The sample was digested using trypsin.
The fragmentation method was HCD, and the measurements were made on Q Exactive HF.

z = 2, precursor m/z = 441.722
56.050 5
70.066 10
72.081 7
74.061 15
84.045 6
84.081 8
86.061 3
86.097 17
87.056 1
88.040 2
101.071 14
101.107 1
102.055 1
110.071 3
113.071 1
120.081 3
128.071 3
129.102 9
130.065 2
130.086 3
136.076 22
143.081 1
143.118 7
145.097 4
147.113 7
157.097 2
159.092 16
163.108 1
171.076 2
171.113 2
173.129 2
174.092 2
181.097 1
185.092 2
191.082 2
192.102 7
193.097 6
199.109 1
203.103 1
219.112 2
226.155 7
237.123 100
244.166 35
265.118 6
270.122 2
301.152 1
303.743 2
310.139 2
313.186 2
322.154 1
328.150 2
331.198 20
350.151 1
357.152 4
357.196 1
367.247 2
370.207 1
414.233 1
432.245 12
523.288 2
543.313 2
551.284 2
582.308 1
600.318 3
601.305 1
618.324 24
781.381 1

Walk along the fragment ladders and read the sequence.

The neutral mass is 881.429 Da for the 2+ precursor at m/z 441.722.

y ions in order from the C-terminus, measured from water plus a proton (19.018):
y1 147.113: +128.095 = K
y2 244.166: +97.053 = P
y3 331.198: +87.032 = S
y4 432.245: +101.047 = T
y5 618.324: +186.079 = W
y6 781.381: +163.057 = Y
End of the y ladder to MH+: 101.06 = T

The matched sequence, TYWTSPK, has a theoretical mass of 881.428 Da.

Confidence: 0.99
Fragment matches: y1 = 147.11; y2 = 244.17; y3 = 331.20; y4 = 432.25; y5 = 618.32; y6 = 781.38; b2 = 265.12; y1-18 = 129.10; y1-17 = 130.09; y2-18 = 226.16; y3-18 = 313.19; y4-18 = 414.23; y5-18 = 600.32; y5-17^2+ = 301.15; a1 = 74.06; a2 = 237.12; internal SP-28 = 157.10; internal SP = 185.09; internal YW-28 = 322.15; internal YW = 350.15; Imm-P = 70.07; Imm-K-17 = 84.08; Imm-K = 101.11; Imm-Y = 136.08; Imm-W = 159.09